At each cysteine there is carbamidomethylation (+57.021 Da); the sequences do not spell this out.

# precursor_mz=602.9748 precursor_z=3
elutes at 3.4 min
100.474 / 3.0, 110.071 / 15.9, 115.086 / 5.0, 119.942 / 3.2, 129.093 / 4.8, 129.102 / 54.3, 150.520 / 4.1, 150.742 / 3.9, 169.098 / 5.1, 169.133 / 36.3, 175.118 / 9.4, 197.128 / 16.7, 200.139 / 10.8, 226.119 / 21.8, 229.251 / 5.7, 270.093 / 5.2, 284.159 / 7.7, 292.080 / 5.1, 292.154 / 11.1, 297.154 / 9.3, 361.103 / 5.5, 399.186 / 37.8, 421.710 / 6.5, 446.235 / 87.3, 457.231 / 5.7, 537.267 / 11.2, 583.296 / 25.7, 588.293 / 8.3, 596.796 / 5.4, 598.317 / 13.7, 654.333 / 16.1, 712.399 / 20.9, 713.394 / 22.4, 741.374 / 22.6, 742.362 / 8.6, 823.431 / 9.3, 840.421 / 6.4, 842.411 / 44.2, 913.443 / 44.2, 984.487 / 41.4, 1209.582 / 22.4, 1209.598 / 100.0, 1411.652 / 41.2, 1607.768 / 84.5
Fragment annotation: 110.071: immonium H, 169.098: internal AP, 169.133: internal PV-CO, 175.118: y1+, 197.128: internal PV, 200.139: b2+, 226.119: internal PQ, 284.159: internal PVS, 292.154: y5++, 297.154: internal PQA, 399.186: internal PVSD, 421.710: y8++, 446.235: y4+, 457.231: y9++, 583.296: y5+, 596.796: y12-NH3++, 598.317: b6+, 654.333: y6+, 741.374: y7+, 823.431: b8+, 842.411: y8+, 913.443: y9+, 984.487: y10+, 1209.598: y12+, 1411.652: y14+, 1607.768: y16+
Proposed sequence: KAPVSDPQAATSAHPSSR
Probability: 0.99
Next best: -
Calculated monoisotopic mass: 1805.9020 Da | Mass error: +0.3 ppm | Matched intensity: 78% | Backbone bonds with an ion: 11 of 17 | Order not fixed by the main ion series: K1-A2, P3-V4, S5-D6, P7-Q8, P15-S17

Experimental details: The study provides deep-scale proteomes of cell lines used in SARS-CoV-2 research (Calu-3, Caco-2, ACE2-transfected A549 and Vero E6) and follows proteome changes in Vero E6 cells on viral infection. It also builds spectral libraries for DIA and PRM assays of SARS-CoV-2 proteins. Protease: trypsin. Instrument for these spectra: Orbitrap Fusion Lumos.